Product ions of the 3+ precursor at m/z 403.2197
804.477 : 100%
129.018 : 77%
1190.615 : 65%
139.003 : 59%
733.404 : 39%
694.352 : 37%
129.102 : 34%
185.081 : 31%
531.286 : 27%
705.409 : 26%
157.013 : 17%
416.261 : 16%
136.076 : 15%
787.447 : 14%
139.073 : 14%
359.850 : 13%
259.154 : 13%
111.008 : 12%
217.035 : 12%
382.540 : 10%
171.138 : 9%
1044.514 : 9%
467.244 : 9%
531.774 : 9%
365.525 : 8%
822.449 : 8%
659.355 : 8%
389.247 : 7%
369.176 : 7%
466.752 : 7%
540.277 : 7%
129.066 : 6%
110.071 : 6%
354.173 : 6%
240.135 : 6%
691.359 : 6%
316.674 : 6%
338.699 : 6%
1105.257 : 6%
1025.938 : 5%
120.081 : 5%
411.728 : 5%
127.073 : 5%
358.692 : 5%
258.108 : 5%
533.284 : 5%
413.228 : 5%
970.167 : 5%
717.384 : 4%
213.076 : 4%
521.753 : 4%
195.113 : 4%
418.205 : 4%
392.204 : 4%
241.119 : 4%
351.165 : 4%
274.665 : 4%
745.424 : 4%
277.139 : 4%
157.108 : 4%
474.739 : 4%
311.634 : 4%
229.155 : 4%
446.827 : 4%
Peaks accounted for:
y3 416.261
y4 531.286
y5 694.352
y6 822.449
y6(2+) 411.728
y8(2+) 540.277
y7-H2O(2+) 466.752
y7-NH3(2+) 467.244
b2-H2O 240.135
b2-NH3 241.119
b3-NH3 369.176
b5-H2O 659.355
imm. Y 136.076
Candidate: KEQKYDRQL
Assignment confidence: 0.99
Mods: none
Chemical formula: C52H86N16O17
Theoretical neutral mass: 1206.6357 Da
Backbone bonds with an ion: 5 of 8
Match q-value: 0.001
Protein match: NEDD8-activating enzyme E1 regulatory subunit (NAE1, Q13564)
Position in protein: 9-17
Measured neutral mass: 1206.637 Da
Residues whose order the peaks leave open: E2-Q3, R7-L9

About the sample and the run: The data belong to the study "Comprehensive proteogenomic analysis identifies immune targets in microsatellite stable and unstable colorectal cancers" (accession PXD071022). Sample organism: Homo sapiens. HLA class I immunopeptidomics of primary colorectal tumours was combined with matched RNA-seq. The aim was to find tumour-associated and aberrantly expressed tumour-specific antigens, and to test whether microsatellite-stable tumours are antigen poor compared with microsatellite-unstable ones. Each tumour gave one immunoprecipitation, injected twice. Conditions of this sample: material: primary tumor tissue (large intestine); clinical group: colorectal adenocarcinoma; extract: HLA class I peptides (W6/32 immunoprecipitation). The analysis was done without digesting the sample with a protease. Instrument | Orbitrap Ascend.